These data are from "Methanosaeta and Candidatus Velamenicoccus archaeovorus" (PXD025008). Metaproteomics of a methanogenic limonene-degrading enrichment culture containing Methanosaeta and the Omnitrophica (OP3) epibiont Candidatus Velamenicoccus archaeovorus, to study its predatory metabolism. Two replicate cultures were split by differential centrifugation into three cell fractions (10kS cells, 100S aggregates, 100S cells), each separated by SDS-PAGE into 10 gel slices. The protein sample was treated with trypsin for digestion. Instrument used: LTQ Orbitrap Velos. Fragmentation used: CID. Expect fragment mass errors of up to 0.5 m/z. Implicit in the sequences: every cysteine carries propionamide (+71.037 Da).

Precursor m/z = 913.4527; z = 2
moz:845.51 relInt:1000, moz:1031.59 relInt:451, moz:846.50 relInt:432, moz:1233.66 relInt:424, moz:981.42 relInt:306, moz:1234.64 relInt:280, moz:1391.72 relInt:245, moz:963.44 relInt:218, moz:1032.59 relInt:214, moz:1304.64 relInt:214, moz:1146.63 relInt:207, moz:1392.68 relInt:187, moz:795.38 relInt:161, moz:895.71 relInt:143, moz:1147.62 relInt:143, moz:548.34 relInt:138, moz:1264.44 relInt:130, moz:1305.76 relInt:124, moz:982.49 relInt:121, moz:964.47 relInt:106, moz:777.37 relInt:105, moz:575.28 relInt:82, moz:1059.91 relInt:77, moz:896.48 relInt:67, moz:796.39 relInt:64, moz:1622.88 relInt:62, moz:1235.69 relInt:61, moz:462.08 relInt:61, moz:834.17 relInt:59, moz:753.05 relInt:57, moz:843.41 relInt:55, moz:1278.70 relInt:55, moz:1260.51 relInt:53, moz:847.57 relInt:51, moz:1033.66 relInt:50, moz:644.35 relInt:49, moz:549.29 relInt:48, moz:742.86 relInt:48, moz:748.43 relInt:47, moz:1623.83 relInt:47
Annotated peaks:
mz,ion
548.34,y6
748.43,y8
845.51,y9
1031.59,y10
1146.63,y11
1233.66,y12
1304.64,y13
1391.72,y14
753.05,y15^2
795.38,b8
981.42,b9
1278.70,b12
1622.88,b16
644.35,y7-NH3
575.28,b6-H2O
777.37,b8-H2O
963.44,b9-H2O
1260.51,b12-H2O
549.29,y6 13C
796.39,b8 13C
846.50,y9 13C
964.47,b9-H2O 13C
982.49,b9 13C
1032.59,y10 13C
1147.62,y11 13C
1234.64,y12 13C
1305.76,y13 13C
1392.68,y14 13C
1623.83,b16 13C
Proposed sequence: TGYLSASDWPSLTTAAGK
Probability: 0.99
Alternative assignments: n/a
PTMs: none
Formula: C81H124N20O28
Explained intensity: 88%
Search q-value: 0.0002
Measured neutral mass: 1824.891 Da
Order not fixed by the main ion series: T1-Y3, S11-L12, T13-A16, G17-K18